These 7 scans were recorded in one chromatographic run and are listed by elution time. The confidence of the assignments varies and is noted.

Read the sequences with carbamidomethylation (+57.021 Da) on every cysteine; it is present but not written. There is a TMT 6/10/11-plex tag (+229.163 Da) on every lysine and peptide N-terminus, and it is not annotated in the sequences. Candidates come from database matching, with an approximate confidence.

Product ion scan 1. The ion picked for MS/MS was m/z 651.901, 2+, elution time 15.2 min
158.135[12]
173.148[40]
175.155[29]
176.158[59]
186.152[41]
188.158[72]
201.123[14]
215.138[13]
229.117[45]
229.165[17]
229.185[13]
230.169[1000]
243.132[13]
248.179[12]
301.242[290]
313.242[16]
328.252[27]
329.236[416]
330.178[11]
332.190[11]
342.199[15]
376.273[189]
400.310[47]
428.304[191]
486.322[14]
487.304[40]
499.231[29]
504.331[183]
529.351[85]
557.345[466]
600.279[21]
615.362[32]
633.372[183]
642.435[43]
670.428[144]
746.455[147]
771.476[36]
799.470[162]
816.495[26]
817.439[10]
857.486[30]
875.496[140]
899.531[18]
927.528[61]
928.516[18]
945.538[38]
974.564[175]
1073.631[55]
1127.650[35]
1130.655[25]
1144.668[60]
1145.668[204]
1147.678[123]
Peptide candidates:
1. VVEIEQK - 0.90
Peaks accounted for: whole tag at 230.169 | b(3) at 557.345 | b(1) at 329.236 | a(1) at 301.242 | b(2) at 428.304 | y(1) at 376.273 | y(2) at 504.331 | y(3) at 633.372 | y(6) at 974.564 | b(5) at 799.470 | y(4) at 746.455 | b(4) at 670.428 | y(5) at 875.496 | a(3) at 529.351 | b(6) at 927.528 | a(2) at 400.310 | VE internal at 229.117 | a(4) at 642.435 | y(2)-NH3 at 487.304 | a(5) at 771.476 | y(3)-H2O at 615.362 | y(5)-H2O at 857.486 | a(6) at 899.531 | VEI internal at 342.199 | VE-CO internal at 201.123 | y(2)-H2O at 486.322 | EI-CO internal at 215.138 | EI internal at 243.132

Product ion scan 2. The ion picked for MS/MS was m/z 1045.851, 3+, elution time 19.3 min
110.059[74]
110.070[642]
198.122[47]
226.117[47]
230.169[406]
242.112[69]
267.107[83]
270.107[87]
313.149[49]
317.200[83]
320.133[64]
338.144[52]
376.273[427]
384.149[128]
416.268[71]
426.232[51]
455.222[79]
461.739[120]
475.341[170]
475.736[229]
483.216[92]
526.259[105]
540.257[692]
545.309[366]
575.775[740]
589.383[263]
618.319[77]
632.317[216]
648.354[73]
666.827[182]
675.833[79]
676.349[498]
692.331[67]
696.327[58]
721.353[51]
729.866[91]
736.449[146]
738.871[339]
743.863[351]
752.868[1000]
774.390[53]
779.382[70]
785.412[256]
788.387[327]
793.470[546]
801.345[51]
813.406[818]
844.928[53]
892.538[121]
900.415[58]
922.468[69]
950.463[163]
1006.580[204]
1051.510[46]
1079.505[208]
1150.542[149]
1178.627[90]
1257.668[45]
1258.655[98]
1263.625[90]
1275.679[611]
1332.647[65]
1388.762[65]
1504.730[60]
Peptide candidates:
1. LMYEHNLQRTACNMTYGSFGGVK - 0.80
2. anything else - 0.20
Peaks accounted for: imm H at 110.070 | y(1) at 376.273 | whole tag at 230.169 | y(4) at 589.383 | y(2) at 475.341 | y(5) at 736.449 | y(17)-NH3(2+) at 1051.510

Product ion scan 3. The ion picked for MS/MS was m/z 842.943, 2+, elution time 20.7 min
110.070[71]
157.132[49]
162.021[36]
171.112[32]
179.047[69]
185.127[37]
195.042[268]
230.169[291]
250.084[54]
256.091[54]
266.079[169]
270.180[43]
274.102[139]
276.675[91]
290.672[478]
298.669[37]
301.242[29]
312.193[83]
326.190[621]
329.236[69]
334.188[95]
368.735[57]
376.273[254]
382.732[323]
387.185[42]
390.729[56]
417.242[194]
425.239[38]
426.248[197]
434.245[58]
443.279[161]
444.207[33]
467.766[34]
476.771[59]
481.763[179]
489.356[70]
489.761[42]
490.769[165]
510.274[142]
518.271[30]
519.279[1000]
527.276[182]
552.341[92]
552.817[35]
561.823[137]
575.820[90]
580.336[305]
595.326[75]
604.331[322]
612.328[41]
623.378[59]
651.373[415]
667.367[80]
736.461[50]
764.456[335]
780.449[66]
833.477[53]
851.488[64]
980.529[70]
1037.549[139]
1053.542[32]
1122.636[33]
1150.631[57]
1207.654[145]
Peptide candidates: unassigned

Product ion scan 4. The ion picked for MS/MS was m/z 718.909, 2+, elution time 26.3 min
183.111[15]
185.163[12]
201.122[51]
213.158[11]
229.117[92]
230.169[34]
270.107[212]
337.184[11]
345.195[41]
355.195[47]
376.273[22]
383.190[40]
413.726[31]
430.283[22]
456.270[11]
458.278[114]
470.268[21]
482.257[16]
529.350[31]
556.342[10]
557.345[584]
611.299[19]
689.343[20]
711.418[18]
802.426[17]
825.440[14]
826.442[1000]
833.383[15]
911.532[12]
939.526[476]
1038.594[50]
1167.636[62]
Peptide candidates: not identified

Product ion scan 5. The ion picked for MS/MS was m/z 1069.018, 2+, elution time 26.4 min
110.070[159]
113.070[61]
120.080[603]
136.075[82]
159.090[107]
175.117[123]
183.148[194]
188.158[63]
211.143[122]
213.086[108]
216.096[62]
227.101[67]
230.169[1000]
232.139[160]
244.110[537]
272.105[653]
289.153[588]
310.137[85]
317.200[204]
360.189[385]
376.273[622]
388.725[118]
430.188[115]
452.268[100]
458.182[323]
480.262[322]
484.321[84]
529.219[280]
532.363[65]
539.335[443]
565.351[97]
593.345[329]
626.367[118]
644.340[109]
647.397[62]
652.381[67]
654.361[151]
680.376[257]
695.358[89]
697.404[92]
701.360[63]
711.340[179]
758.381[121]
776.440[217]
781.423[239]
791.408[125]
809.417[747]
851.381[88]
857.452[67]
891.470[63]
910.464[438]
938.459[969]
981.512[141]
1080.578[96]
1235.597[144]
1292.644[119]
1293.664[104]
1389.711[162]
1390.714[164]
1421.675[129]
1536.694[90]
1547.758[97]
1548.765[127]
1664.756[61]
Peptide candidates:
1. ENPMGMSATPSQGEDK - 0.25
2. M[+15.9949]QQTGFRGEAEQAPGAGR as its M+1 isotope - 0.10
3. anything else - 0.65
Peaks accounted for, taking the likeliest candidate: whole tag at 230.169 | y(1) at 376.273 | b(5) at 758.381 | b(4) at 701.360 | y(14) at 1664.756

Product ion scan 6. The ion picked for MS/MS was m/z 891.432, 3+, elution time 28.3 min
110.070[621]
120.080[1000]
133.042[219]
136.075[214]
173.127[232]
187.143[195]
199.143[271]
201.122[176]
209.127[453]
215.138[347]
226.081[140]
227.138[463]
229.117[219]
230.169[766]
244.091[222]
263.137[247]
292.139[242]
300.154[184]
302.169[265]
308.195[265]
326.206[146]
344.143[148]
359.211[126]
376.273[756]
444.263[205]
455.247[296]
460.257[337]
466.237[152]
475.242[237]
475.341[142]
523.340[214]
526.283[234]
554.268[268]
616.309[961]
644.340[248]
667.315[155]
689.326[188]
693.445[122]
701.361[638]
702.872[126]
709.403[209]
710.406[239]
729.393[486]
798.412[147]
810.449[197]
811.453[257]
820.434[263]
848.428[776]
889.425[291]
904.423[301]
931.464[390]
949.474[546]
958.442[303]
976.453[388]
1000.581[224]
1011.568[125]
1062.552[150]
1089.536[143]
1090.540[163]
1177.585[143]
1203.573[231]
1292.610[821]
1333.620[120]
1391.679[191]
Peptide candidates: no reliable match

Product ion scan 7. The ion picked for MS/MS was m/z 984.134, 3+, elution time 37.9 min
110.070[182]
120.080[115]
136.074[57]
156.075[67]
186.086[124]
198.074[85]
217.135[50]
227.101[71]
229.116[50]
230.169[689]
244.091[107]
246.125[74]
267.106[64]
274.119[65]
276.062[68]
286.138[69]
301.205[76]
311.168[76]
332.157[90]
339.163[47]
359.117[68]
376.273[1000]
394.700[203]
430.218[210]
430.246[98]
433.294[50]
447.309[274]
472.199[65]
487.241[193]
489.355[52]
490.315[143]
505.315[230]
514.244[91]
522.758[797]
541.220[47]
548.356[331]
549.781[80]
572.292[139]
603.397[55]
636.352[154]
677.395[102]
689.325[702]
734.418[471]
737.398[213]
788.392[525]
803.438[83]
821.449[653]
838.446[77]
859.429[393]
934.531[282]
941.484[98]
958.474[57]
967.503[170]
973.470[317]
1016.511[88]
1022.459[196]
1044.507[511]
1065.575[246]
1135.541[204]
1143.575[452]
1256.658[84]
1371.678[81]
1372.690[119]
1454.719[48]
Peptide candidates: no reliable match

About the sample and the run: They suggest casein labelled with tandem mass tags (TMT) and measured in four runs, possibly as a method or standard test. Peptides were produced with trypsin as the protease. Fragment ions were generated by HCD.